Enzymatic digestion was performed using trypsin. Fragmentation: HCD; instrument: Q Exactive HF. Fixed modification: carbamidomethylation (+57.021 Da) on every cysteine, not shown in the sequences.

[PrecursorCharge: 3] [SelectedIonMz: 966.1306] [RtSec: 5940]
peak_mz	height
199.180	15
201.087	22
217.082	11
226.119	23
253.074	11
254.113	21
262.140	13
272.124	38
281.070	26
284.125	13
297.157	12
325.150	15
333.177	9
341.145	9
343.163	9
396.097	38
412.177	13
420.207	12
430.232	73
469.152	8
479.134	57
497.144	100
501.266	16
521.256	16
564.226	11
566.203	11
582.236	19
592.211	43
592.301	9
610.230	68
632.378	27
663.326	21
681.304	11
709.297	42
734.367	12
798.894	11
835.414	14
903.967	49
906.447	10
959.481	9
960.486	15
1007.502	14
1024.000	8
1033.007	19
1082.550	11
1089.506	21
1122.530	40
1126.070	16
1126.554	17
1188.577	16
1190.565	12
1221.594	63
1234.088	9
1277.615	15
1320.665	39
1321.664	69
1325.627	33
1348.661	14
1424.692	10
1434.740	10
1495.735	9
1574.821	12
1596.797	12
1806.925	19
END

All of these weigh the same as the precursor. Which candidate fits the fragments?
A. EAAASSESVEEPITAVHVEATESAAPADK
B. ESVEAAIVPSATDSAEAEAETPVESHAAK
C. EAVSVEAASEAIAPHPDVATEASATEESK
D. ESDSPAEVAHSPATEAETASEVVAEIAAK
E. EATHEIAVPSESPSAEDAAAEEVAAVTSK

EAAASSESVEEPITAVHVEATESAAPADK, option A. Per candidate, the matched b and y ions number 24 for A, 1 for B, 2 for C, 1 for D and 2 for E.

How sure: secure
Labelled peaks: {"201.087": "b2", "254.113": "b3-H2O", "262.140": "y2", "272.124": "b3", "284.125": "internal PAD", "325.150": "b4-H2O", "333.177": "y3", "343.163": "b4", "412.177": "b5-H2O", "430.232": "y4", "501.266": "y5", "663.326": "y13++", "798.894": "y16++", "903.967": "y18++", "959.481": "y19-H2O++", "1024.000": "y20-H2O++", "1033.007": "y20++", "1082.550": "y21++", "1089.506": "y11", "1126.070": "y22++", "1188.577": "y12", "1190.565": "y23++", "1234.088": "b25++", "1277.615": "y25++", "1325.627": "y13", "1348.661": "y27++", "1424.692": "y14", "1495.735": "y15", "1596.797": "y16", "1806.925": "y18"}